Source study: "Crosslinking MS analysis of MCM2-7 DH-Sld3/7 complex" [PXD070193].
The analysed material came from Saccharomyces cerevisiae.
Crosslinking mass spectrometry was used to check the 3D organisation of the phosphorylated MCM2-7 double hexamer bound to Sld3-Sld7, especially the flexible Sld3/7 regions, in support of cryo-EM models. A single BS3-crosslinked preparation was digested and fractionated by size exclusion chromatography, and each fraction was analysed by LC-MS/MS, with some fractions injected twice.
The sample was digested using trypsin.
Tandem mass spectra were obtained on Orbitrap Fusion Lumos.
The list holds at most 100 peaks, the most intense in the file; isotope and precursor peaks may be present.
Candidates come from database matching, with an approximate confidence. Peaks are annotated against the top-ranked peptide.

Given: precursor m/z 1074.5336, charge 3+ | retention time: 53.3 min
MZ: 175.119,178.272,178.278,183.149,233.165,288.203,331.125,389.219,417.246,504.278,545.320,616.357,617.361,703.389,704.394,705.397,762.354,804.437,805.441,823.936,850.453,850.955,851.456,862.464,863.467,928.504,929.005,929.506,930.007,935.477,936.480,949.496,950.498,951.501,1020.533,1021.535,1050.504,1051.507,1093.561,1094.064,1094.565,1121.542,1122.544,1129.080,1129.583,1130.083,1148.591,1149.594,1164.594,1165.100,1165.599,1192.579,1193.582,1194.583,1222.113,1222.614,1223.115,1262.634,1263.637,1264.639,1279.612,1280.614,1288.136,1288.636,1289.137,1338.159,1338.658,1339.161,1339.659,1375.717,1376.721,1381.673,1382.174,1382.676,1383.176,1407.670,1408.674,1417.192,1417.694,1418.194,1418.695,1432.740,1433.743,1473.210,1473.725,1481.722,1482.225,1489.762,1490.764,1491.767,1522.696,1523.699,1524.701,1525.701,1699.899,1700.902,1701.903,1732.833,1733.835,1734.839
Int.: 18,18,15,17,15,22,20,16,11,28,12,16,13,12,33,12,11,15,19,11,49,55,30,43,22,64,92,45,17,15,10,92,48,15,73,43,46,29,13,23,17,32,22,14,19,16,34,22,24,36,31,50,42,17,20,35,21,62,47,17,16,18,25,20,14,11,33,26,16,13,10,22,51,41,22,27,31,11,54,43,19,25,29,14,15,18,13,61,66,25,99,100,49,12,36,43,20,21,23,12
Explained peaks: 175.119: y1 +R, 928.504: y18^2, 1093.561: y21^2 +SQD, 1129.080: y22^2 +A, 1164.594: y23^2 +A, 1222.113: y24^2 +D, 1338.159: y26^2 +TM, 1381.673: y27^2 +S, 1417.192: y28^2 +A, 389.219: b3 +LFQ, 1408.674: y28-NH3^2, 762.354: b7-NH3, 233.165: a2, 929.005: y18^2 iso1, 929.506: y18^2 iso2, 930.007: y18^2 iso3, 1094.064: y21^2 iso1, 1094.565: y21^2 iso2, 1129.583: y22^2 iso1, 1130.083: y22^2 iso2, 1165.100: y23^2 iso1, 1165.599: y23^2 iso2, 1222.614: y24^2 iso1, 1223.115: y24^2 iso2, 1338.658: y26^2 iso1, 1339.161: y26^2 iso2, 1339.659: y26^2 iso3, 1382.174: y27^2 iso1, 1382.676: y27^2 iso2, 1383.176: y27^2 iso3
Ranked matches: {"LFQASTMDAASQDPIGGLNQASGTSLSEIRR": 0.90}
Formula: C134H221N41O49S
Mass error: +0.2 ppm
Matched intensity: 28%
Organism: Saccharomyces cerevisiae
Observed mass: 3220.579 Da